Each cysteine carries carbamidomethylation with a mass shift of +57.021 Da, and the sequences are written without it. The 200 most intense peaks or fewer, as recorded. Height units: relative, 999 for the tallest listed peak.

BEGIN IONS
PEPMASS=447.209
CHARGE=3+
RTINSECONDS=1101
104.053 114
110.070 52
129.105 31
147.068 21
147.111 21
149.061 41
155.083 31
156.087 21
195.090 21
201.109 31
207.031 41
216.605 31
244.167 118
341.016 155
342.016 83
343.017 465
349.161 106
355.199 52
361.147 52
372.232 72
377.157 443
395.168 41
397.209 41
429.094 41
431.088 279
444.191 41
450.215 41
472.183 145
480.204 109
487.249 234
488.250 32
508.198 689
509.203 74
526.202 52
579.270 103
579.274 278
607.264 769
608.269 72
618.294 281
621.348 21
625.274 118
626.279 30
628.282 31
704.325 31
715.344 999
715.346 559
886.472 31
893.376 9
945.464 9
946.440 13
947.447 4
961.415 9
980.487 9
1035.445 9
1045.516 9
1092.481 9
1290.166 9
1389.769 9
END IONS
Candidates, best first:
1. EAGHMVPMDQPK [secure]
Modifications: none; Elemental formula: C56H90N16O18S2; Theoretical neutral mass: 1338.6060 Da; Explained intensity: 60%; Cleavages seen: 7 of 11; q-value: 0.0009; Observed mass: 1338.605 Da; Order not fixed by the main ion series: E1-H4, D9-Q10
Fragment matches:
immonium M: 104.053
immonium H: 110.070
y1: 147.111
y2: 244.167
y3-17: 355.199
b4-18: 377.157
b4: 395.168
int(PMDQ): 472.183
y4: 487.249
y4 13C: 488.250
b5-18: 508.198
b5-18 13C: 509.203
b5: 526.202
b6-18: 607.264
b6-18 13C: 608.269
y5: 618.294
b6: 625.274
b6 13C: 626.279
b7-18: 704.325
y6: 715.344
y8: 945.464

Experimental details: The sample under study is from Cicer arietinum. Digest: trypsin. Recorded on TripleTOF 6600.